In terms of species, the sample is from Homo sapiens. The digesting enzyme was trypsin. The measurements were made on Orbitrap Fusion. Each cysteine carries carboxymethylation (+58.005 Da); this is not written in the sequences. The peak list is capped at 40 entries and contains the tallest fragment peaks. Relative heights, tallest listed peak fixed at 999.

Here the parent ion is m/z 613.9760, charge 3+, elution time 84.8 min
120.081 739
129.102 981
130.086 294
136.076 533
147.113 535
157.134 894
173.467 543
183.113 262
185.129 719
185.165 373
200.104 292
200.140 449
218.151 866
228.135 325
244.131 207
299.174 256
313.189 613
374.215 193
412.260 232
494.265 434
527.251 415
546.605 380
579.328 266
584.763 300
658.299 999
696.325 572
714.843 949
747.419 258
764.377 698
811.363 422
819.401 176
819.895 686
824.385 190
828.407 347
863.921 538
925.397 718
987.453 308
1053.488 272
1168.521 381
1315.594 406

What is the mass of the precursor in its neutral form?
Take the m/z, subtract 1.00728, multiply what remains by 3, and you get 1838.906 Da.

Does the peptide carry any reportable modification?
No modifications to list.

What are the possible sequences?
LAQVIFDKNDSDFEAK 99%

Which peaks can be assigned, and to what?
147.113 (y1 +K) | 218.151 (y2 +A) | 494.265 (y4 +FE) | 696.325 (y6 +SD) | 811.363 (y7 +D) | 925.397 (y8 +N) | 1053.488 (y9 +K) | 527.251 (y9++) | 1168.521 (y10 +D) | 584.763 (y10++) | 1315.594 (y11 +F) | 658.299 (y11++) | 714.843 (y12++ +I) | 764.377 (y13++ +V) | 828.407 (y14++ +Q) | 863.921 (y15++ +A) | 185.129 (b2 +LA) | 313.189 (b3 +Q) | 412.260 (b4 +V) | 129.102 (y1-H2O) | 130.086 (y1-NH3) | 200.140 (y2-H2O) | 819.401 (y14-H2O++) | 819.895 (y14-NH3++) | 157.134 (a2) | 200.104 (AQ internal) | 228.135 (QV internal) | 244.131 (DK internal) | 299.174 (AQV internal) | 120.081 (imm F)